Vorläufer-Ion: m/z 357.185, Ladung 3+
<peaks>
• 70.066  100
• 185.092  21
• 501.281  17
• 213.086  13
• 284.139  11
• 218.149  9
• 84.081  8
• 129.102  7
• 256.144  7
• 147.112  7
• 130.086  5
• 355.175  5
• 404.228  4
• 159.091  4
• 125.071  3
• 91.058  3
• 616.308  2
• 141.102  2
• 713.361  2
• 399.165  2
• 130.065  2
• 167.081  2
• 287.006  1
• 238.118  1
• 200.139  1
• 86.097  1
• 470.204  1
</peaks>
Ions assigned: 147.112: y1 +K, 218.149: y2 +A, 404.228: y3 +W, 501.281: y4 +P, 616.308: y5 +D, 713.361: y6 +P, 129.102: y1-H2O, 130.086: y1-NH3, 200.139: y2-H2O, 185.092: internal-PD-CO, 213.086: internal-PD, 256.144: internal-PW-CO, 284.139: internal-PW, 355.175: internal-PWA, 399.165: internal-DPW, 470.204: internal-DPWA, 70.066: imm P, 84.081: imm K-NH3, 159.091: imm W
Interpretation: GGKNPDPWAK 99%
Monoisotopic mass: 1068.5352 Da
Share of listed intensity explained: 94%
Bonds covered: 6 of 9
Source protein: Serotransferrin (TF, P02787)
Location: 562-571
Protein's organism: Homo sapiens
Specificity: one end was not made by the enzyme
Order not fixed by the main ion series: G1-N4

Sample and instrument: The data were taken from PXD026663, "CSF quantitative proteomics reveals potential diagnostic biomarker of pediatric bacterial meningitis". Source species: Homo sapiens. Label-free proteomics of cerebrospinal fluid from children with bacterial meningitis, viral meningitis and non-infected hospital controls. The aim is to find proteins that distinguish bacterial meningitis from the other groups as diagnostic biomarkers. Sample conditions: material: cerebrospinal fluid. Digestion: trypsin. The spectra were recorded on Q Exactive. Fragments with a clear isotope pattern were recalculated as singly charged ions.